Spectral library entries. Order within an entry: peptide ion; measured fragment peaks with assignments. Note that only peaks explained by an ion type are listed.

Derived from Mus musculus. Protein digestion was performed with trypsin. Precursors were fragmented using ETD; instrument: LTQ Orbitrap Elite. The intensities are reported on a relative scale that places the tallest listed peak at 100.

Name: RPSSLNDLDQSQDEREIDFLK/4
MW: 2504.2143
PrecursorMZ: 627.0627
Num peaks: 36
147.113 11 y1+
244.179 10 z2+
271.188 19 c2+
358.221 23 c3+
391.249 6 z3+
407.267 3 y3+
445.257 6 c4+
506.275 100 z4+
522.297 7 y4+
558.339 13 c5+
619.357 12 z5+
638.821 3 z10++
672.381 29 c6+
679.836 3 c12++
746.367 7 z12++
746.874 7 z12++ 13C
748.404 11 z6+
787.409 8 c7+
801.875 4 c14++
803.879 15 z13++
860.420 9 z14++
879.930 10 c15++
900.498 11 c8+
917.934 26 z15++
944.446 16 c16++
974.956 11 z16++
1000.988 90 c17++
1015.526 7 c9+
1031.494 3 z17++
1058.504 4 c18++
1075.015 18 z18++
1118.534 9 z19++
1132.045 9 c19++
1148.584 4 z9+
1188.582 18 c20++
1607.763 5 z13+H+
ID confidence: 0.99

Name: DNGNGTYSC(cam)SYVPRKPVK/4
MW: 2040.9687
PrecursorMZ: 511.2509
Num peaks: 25
147.113 19 y1+
230.162 28 z2+
304.126 75 c3+
404.273 25 z7++
418.170 36 c4+
455.312 100 z4+
475.192 46 c5+
485.803 79 z8++
529.322 42 z9++
576.239 69 c6+
652.850 44 z11++
653.353 50 z11++ 13C
734.380 63 z12++
739.303 60 c7+
784.904 38 z13++
785.407 44 z13++ 13C
794.845 95 c14++
813.417 38 z14++
870.441 52 z15++
907.426 50 c16++
956.956 87 c17++
986.368 36 c9+
1073.396 47 c10+
1236.458 20 c11+
1468.770 21 z12+H+
ID confidence: 0.98